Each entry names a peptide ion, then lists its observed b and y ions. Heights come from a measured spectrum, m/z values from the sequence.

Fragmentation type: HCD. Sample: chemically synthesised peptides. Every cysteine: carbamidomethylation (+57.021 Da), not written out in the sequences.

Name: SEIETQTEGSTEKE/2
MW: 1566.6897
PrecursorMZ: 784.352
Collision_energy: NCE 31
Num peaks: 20
148.060 2 y1
217.082 100 b2
276.155 19 y2
330.166 34 b3
405.198 5 y3
459.209 15 b4
506.246 10 y4
555.251 3 y10^2+
560.256 6 b5
593.278 7 y5
650.299 24 y6
676.315 4 y12^2+
688.315 3 b6
779.342 14 y7
789.362 2 b7
880.389 29 y8
1008.448 13 y9
1109.496 40 y10
1238.538 30 y11
1351.622 10 y12

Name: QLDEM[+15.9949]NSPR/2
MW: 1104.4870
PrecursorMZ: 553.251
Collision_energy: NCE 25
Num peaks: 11
242.150 31 b2
272.172 77 y2
359.204 46 y3
375.166 15 y6^2+
432.679 38 y7^2+
473.247 54 y4
489.221 8 y8^2+
620.282 46 y5
749.325 23 y6
864.352 100 y7
977.436 8 y8

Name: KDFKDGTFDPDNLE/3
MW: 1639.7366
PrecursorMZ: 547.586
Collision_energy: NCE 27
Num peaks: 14
148.060 91 y1
244.129 4 b2
261.145 18 y2
391.198 3 b3
470.232 2 b8^2+
527.746 47 b9^2+
576.272 6 b10^2+
625.780 2 y11^2+
633.786 43 b11^2+
690.807 100 b12^2+
747.349 26 b13^2+
792.389 1 b7
939.457 2 b8
1054.484 11 b9

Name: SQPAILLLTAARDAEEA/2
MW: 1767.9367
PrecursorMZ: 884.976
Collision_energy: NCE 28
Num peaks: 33
216.098 76 b2
219.098 11 y2
313.151 5 b3
348.140 7 y3
384.188 31 b4
419.177 1 y4
497.272 36 b5
534.204 3 y5
610.356 29 b6
675.891 2 b13^2+
690.305 25 y6
711.409 3 b14^2+
723.440 26 b7
761.342 47 y7
775.930 4 b15^2+
777.430 39 y15^2+
832.380 54 y8
836.524 14 b8
840.452 4 b16^2+
933.427 100 y9
937.572 7 b9
1008.609 1 b10
1046.511 83 y10
1079.646 2 b11
1159.595 67 y11
1235.747 9 b12
1272.679 72 y12
1350.774 4 b13
1385.763 19 y13
1421.811 10 b14
1456.801 5 y14
1550.854 13 b15
1553.853 51 y15

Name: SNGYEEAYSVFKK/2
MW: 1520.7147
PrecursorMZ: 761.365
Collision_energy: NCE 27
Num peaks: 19
147.113 47 y1
202.082 90 b2
259.104 100 b3
275.208 44 y2
422.167 26 b4
422.276 70 y3
521.345 15 y4
551.210 28 b5
608.377 74 y5
632.316 37 y10^2+
660.827 37 y11^2+
680.252 9 b6
771.440 69 y6
842.477 69 y7
914.353 8 b8
971.520 70 y8
1100.562 74 y9
1263.626 15 y10
1320.647 14 y11

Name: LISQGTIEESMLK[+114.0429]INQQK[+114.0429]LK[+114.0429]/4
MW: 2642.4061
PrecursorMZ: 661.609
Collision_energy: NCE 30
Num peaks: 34
227.175 58 b2
261.156 100 y1
314.207 9 b3
374.240 70 y2
436.751 4 y5^2+
442.266 4 b4
493.773 5 y6^2+
499.287 4 b5
550.315 9 y7^2+
600.335 28 b6
616.378 48 y3
671.383 53 y8^2+
713.419 16 b7
727.926 51 y9^2+
744.436 17 y4
777.409 6 y17^3+
793.446 21 y10^2+
806.420 6 y18^3+
829.445 8 b14^2+
836.962 38 y11^2+
842.462 13 b8
872.495 15 y5
886.467 4 b15^2+
901.483 21 y12^2+
966.004 22 y13^2+
971.504 10 b9
986.538 38 y6
1022.546 15 y14^2+
1058.536 14 b10
1073.070 6 y15^2+
1099.622 25 y7
1101.581 23 y16^2+
1302.661 4 b12
1341.760 6 y8

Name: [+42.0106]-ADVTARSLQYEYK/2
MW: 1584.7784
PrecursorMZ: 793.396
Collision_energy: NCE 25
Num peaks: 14
147.113 38 y1
310.176 100 y2
328.150 11 b3
429.198 11 b4
439.219 10 y3
574.291 9 b10^2+
602.282 21 y4
679.359 67 y11^2+
730.341 8 y5
856.452 20 b8
984.511 48 b9
1147.574 24 b10
1276.617 73 b11
1439.680 13 b12